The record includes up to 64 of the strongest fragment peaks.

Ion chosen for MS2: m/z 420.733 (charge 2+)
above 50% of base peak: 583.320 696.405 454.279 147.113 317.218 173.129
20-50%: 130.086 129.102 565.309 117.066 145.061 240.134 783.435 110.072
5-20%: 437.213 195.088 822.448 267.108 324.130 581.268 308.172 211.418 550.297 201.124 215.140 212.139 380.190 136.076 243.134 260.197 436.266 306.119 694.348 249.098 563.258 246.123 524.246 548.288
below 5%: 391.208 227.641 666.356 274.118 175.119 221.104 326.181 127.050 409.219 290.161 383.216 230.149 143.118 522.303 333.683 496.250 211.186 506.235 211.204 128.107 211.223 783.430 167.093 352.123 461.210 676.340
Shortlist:
1) GSIEHGLK (99%)
Theoretical neutral mass: 839.4501 Da | Explained intensity: 88% | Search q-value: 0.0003 | From protein: Small ribosomal subunit protein uS11 (rpsK, P04969) | Protein positions: 75-82 | Measured neutral mass: 839.451 Da | Order not fixed by the main ion series: none
Peaks accounted for: imm. H = 110.072 | a_2 = 117.066 | b_2-H2O = 127.050 | y_1-H2O = 129.102 | y_1-NH3 = 130.086 | b_2 = 145.061 | y_1 = 147.113 | int(HG-CO) = 167.093 | int(SI-CO) = 173.129 | int(HG) = 195.088 | int(SI) = 201.124 | int(IE-CO) = 215.140 | y_4++ = 227.641 | a_3 = 230.149 | b_3-H2O = 240.134 | int(IE) = 243.134 | int(EH-H2O) = 249.098 | y_2 = 260.197 | int(EH) = 267.108 | int(EHG-H2O) = 306.119 | int(HGL) = 308.172 | y_3 = 317.218 | int(EHG) = 324.130 | int(IEH) = 380.190 | y_7-H2O++ = 383.216 | y_4-H2O = 436.266 | int(IEHG) = 437.213 | y_4 = 454.279 | a_5 = 496.250 | b_5-H2O = 506.235 | b_5 = 524.246 | b_6-H2O = 563.258 | y_5-H2O = 565.309 | b_6 = 581.268 | y_5 = 583.320 | a_7 = 666.356 | b_7-H2O = 676.340 | b_7 = 694.348 | y_6 = 696.405 | y_7 = 783.435

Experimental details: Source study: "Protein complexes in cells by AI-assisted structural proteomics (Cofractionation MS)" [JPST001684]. The sample is from Bacillus subtilis subsp. subtilis str. 168. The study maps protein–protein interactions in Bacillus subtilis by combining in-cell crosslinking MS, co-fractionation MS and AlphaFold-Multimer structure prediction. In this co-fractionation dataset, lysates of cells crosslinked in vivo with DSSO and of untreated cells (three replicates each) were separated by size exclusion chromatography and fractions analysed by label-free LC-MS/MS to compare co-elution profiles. The sample: strain: 168. Enzymatic digestion was performed using trypsin. Spectrometer: Q Exactive.